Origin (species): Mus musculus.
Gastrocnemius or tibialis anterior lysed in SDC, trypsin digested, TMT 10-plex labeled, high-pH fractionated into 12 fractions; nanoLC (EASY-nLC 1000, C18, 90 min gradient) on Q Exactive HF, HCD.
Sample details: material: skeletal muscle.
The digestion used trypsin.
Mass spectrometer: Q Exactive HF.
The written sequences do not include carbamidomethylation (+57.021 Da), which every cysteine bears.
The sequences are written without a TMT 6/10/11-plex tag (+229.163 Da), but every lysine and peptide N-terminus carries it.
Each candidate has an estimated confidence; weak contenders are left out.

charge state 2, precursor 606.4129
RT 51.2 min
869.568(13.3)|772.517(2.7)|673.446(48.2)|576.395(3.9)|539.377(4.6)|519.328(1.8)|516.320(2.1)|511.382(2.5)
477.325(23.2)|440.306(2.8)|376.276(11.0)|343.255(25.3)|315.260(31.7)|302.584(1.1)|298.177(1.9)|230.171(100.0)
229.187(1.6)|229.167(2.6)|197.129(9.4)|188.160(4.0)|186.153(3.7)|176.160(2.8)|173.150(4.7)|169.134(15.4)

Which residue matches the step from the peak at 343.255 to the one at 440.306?
Gap: 97.051 | Match: proline (P) | Residue mass: 97.053

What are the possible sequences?
IPVPVTK, probability 0.99

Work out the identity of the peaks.
230.171 (whole tag) | 673.446 (y(4)) | 315.260 (a(1)) | 343.255 (b(1)) | 477.325 (y(2)) | 169.134 (internal PV-CO) | 869.568 (y(6)) | 376.276 (y(1)) | 197.129 (internal PV) | 539.377 (b(3)) | 576.395 (y(3)) | 440.306 (b(2)) | 772.517 (y(5)) | 511.382 (a(3)) | 298.177 (internal PVT)

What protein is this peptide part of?
Titin (Ttn, A2ASS6), residues 10244 to 10250.

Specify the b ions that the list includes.
b1, b2 and b3.

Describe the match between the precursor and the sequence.
Referenced to the computed m/z of 606.4100, the error is +4.7 ppm.

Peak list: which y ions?
y1, y2, y3, y4, y5 and y6.